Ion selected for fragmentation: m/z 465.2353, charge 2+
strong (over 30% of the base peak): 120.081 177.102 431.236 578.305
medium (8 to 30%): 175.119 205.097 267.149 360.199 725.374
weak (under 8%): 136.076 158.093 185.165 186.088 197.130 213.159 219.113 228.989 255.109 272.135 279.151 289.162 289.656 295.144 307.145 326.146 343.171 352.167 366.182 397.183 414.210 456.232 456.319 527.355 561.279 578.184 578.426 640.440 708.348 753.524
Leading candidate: GFFFAANR [0.99]
Mods: none
Elemental formula: C45H60N12O10
Bonds covered: 6 of 7
Observed mass: 928.456 Da
Residues the ladder does not order: G1-F2
Identified fragments: y1 (175.119), y2 (289.162), y3 (360.199), y4 (431.236), y5 (578.305), y5++ (289.656), y6 (725.374), b2 (205.097), b3 (352.167), y1-NH3 (158.093), y2-NH3 (272.135), y3-NH3 (343.171), y4-NH3 (414.210), y5-NH3 (561.279), y6-NH3 (708.348), a2 (177.102), prec-H2O++ (456.232), internal-AN (186.088), internal-FA (219.113), internal-FF-CO (267.149), internal-FF (295.144), internal-FFA (366.182), imm F (120.081)

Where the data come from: Sample details: organism: Metallosphaera javensis; material: whole cells; treatment: none (host monoculture). Proteolytic enzyme: trypsin. Recorded with HCD fragmentation (instrument: Orbitrap Exploris 480).